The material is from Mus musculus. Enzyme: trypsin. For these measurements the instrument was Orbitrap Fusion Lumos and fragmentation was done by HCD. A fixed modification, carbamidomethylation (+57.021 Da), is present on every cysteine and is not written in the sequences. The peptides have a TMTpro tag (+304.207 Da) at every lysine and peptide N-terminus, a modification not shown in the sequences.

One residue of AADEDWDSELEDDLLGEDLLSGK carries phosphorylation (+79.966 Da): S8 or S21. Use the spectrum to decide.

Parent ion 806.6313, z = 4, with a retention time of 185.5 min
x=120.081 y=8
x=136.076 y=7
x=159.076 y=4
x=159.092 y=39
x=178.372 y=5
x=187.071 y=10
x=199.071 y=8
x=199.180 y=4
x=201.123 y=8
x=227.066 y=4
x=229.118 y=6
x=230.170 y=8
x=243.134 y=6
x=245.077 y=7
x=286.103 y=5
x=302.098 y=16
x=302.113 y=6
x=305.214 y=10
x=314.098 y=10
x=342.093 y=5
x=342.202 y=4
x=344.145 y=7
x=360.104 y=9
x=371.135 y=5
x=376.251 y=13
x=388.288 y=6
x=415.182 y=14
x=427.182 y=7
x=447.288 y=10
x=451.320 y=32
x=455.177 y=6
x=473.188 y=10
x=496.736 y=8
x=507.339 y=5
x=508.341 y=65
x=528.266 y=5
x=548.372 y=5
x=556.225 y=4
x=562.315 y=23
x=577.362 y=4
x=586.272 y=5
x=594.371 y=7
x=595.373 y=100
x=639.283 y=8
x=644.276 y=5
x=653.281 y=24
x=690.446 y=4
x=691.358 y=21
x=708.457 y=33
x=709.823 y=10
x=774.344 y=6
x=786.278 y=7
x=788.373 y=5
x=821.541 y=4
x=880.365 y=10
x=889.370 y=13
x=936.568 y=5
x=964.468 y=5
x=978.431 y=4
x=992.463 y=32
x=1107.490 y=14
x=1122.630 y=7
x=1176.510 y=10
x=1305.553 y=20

The modified site is S8, giving AADEDWDS[Phospho]ELEDDLLGEDLLSGK. Agreement with y3 at 595.373, y4 at 708.457 and y8 at 1122.630 is found for S8 but not for S21.

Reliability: 99%
Explained peaks:
159.08 int(AD-CO)
159.09 imm W
187.07 int(AD)
201.12 int(LS)
227.07 int(DE-H2O)
229.12 int(DL)
243.13 int(EL)
245.08 int(DE)
302.10 int(GED)
302.11 int(DW)
305.21 cleaved tag
342.09 int(DED-H2O)
342.20 int(DLL)
344.15 int(DDL)
360.10 int(DED)
376.25 b1
415.18 int(LGED)
447.29 b2
451.32 y1
473.19 int(LEDD)
508.34 y2
562.32 b3
577.36 y3-H2O
595.37 y3
690.45 y4-H2O
691.36 b4
708.46 y4
788.37 b5-H2O
821.54 y5
936.57 y6
964.47 a6
992.46 b6
1107.49 b7
1122.63 y8
1176.51 b8-H3PO4
1305.55 b9-H3PO4